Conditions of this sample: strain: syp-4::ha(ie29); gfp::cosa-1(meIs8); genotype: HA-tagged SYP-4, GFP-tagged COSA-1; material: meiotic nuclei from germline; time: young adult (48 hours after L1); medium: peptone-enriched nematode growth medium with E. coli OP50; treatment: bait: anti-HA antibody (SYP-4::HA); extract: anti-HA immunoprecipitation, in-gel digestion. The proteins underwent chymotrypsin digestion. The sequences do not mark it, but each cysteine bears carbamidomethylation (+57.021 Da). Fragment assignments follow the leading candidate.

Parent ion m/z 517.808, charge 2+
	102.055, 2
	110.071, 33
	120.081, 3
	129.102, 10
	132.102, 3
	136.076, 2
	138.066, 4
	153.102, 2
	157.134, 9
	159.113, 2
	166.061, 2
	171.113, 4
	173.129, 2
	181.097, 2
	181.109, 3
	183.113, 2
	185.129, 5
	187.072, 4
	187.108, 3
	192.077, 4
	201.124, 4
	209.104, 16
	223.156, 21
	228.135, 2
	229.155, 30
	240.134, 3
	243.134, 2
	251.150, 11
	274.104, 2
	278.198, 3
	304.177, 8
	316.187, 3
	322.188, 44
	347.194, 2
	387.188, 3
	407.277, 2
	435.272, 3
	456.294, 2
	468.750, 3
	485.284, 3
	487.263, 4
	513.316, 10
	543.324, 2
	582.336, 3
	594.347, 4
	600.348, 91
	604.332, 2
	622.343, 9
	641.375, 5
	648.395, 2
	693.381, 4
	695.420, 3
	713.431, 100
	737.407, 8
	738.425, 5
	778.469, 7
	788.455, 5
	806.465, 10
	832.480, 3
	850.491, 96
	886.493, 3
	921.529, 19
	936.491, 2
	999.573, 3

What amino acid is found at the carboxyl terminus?
Residue: leucine or isoleucine (L/I).

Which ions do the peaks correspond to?
713.431 is y7; 850.491 is y8; 600.348 is y6; 322.188 is b3; 110.071 is H immonium; 229.155 is y2; 223.156 is int HI-CO; 921.529 is y9; 209.104 is int AH; 251.150 is int HI; 806.465 is b8; 157.134 is a2; 304.177 is b3-H2O; 778.469 is a8; 788.455 is b8-H2O; 185.129 is b2; 171.113 is int IG; 181.109 is int AH-CO; 435.272 is b4; 132.102 is y1; 886.493 is b9-NH3; 316.187 is y3; 695.420 is y7-H2O; 582.336 is y6-H2O; 832.480 is y8-H2O; 407.277 is a4; 543.324 is y5; 648.395 is b6

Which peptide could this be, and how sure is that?
LAHIGRASPL (very high, 99%)

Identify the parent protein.
Peptidase M16 N-terminal domain-containing protein (ucr-2.3, Q9TZ33), residues 273 to 282.

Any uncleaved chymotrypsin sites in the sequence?
1, located after L1.

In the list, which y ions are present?
y1, y2, y3, y5, y6, y7, y8 and y9.

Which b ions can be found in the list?
b2, b3, b4, b6 and b8.